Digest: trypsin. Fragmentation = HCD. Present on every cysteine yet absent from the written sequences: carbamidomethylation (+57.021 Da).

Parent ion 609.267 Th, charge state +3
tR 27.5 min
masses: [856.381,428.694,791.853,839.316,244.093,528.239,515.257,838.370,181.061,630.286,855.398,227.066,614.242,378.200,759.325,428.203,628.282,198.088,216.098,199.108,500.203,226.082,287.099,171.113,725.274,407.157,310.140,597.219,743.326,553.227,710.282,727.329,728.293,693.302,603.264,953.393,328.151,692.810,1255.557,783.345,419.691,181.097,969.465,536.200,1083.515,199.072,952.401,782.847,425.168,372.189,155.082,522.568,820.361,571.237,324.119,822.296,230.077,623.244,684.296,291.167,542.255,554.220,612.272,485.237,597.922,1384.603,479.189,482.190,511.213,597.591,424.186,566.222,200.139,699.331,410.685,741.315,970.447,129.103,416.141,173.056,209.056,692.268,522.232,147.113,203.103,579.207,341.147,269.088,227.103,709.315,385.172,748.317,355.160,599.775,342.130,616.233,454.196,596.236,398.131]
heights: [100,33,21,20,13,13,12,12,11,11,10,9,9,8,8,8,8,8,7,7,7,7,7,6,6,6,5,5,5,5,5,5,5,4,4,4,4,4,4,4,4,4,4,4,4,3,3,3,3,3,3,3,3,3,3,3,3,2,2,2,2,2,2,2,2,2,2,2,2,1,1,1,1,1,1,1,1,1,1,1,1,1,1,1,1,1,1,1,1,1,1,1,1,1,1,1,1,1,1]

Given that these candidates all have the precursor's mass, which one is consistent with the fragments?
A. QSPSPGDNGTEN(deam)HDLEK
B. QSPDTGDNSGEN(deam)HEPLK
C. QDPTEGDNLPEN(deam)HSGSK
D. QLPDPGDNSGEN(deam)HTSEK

Answer: C

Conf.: almost certain, 99%
Fragment assignments:
147.113  y1 +K
291.167  y3 +GS
378.200  y4 +S
515.257  y5 +H
630.286  y6 +N(deam)
759.325  y7 +E
856.381  y8 +P
428.694  y8^2
969.465  y9 +L
485.237  y9^2
1083.515  y10 +N
542.255  y10^2
599.775  y11^2 +D
1255.557  y12 +G
628.282  y12^2
1384.603  y13 +E
692.810  y13^2
743.326  y14^2 +T
791.853  y15^2 +P
528.239  y15^3
244.093  b2 +QD
341.147  b3 +P
571.237  b5 +TE
129.103  y1-H2O
612.272  y6-H2O
741.315  y7-H2O
838.370  y8-H2O
419.691  y8-H2O^2
684.296  y13-NH3^2
782.847  y15-H2O^2
783.345  y15-NH3^2
226.082  b2-H2O
227.066  b2-NH3
324.119  b3-NH3
424.186  b4-H2O
425.168  b4-NH3
553.227  b5-H2O
725.274  b7-H2O
839.316  b8-H2O
952.401  b9-H2O
953.393  b9-NH3
216.098  a2
603.264  parent-H2O^3
171.113  internal PT-CO
173.056  internal GD
181.097  internal PT-H2O
199.108  internal PT
227.103  internal PE
230.077  internal DN
287.099  internal GDN
310.140  internal PTE-H2O
328.151  internal PTE
342.130  internal PEN(deam)
385.172  internal PTEG
416.141  internal EGDN
479.189  internal PEN(deam)H
500.203  internal PTEGD
566.222  internal PEN(deam)HS
614.242  internal PTEGDN
623.244  internal PEN(deam)HSG